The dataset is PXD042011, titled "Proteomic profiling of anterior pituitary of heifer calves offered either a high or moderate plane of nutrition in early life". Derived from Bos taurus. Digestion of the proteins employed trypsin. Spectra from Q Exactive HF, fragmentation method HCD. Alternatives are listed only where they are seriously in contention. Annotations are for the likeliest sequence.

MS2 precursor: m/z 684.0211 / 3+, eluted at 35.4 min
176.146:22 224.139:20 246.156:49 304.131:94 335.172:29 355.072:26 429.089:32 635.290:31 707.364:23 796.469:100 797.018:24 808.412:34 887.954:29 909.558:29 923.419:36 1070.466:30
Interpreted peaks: y6 (707.364); y7 +T (808.412); y8 +D (923.419); y9 +M(+15.99) (1070.466); b7 (796.469); b8 +L (909.558)
ID: VREVQALLAM(+15.99)DTDETSKK (confidence 90%)
Mods: oxidation on M10
Mass error: +0.1 ppm
Matched intensity: 41%
Source protein: Laminin subunit alpha-5 (LAMA5, A0A3Q1MA79)
Position in protein: 2602-2619
Protein's organism: Bos taurus
Precursor neutral mass: 2049.041 Da